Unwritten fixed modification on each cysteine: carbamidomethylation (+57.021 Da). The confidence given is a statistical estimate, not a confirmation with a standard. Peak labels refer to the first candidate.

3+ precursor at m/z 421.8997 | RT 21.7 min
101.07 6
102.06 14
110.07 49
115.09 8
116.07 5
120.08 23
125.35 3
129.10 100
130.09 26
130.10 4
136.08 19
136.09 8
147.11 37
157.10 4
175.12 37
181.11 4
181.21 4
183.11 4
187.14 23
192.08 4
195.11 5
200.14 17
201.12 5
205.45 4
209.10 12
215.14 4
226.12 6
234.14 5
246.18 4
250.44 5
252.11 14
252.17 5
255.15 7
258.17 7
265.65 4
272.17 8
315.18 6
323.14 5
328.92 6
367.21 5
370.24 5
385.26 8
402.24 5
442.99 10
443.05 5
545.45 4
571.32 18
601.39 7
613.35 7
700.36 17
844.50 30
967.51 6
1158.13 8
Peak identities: 175.12 (y1) | 272.17 (y2) | 385.26 (y3) | 571.32 (y5) | 700.36 (y6) | 209.10 (b2) | 323.14 (b3) | 255.15 (y2-NH3) | 181.11 (a2) | 102.06 (E immonium) | 110.07 (H immonium)
Suggested sequence: AHNLKEGELPR [high]
Chemical formula: C54H90N18O17; Theoretical neutral mass: 1262.6731 Da; Error: +3.3 ppm; Explained intensity: 28%; Cleavages seen: 7 of 10; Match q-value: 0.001; From protein: DNA-directed RNA polymerase subunit beta' (rpoC, A0AAE6M8H3); Location: 505-515; Residues the ladder does not order: A1-H2, L4-K5, G7-E8

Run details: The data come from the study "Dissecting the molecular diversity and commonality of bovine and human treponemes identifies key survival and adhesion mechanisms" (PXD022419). Cell pellets lysed in SDS/DTT with heating and sonication, FASP digestion with trypsin, desalted; nanoLC on a 50 cm C18 column with a 90 min gradient; Q Exactive data-dependent top-10 HCD. Cleavage enzyme: trypsin. Source instrument: Q Exactive.